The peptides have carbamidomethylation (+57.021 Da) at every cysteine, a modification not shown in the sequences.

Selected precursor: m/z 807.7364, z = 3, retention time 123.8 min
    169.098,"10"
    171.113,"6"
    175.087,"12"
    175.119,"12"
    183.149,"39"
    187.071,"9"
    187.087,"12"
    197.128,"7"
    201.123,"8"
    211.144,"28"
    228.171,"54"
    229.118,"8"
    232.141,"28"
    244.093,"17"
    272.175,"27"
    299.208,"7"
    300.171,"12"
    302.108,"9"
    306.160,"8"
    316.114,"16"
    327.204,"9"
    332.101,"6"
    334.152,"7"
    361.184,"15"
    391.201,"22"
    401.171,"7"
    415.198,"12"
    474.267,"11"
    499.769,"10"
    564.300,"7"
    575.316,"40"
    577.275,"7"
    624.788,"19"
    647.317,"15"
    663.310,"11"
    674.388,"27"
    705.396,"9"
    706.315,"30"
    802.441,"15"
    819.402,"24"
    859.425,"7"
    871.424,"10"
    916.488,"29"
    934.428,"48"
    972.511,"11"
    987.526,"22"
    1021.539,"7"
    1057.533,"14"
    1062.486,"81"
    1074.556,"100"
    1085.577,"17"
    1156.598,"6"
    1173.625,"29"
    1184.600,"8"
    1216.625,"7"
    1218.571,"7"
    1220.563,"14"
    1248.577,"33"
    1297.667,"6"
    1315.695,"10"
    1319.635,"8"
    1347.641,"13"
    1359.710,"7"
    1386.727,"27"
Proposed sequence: REQYEIDQWVSANQVTLEGR - firm, 99%
Elemental formula: C104H161N31O36
Error: +6.3 ppm
Intensity explained: 57%
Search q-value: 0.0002
Taxon: Caenorhabditis elegans
Neutral mass: 2420.187 Da
Annotated peaks: y1 +R 175.119; y2 +G 232.141; y3 +E 361.184; y4 +L 474.267; y5 +T 575.316; y6 +V 674.388; y7 +Q 802.441; y8 +N 916.488; y9 +A 987.526; y10 +S 1074.556; y11 +V 1173.625; y12 +W 1359.710; b4 577.275; b5 +E 706.315; b6 +I 819.402; b7 +D 934.428; b8 +Q 1062.486; b9 +W 1248.577; b9++ 624.788; b10 +V 1347.641; y10-NH3 1057.533; y11-NH3 1156.598; a10 1319.635; EG internal 187.071; VT internal 201.123; ID internal 229.118; DQ internal 244.093

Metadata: Organisms in this study: Caenorhabditis elegans and Homo sapiens. The digest was prepared with trypsin. Acquisition: HCD on Q Exactive HF.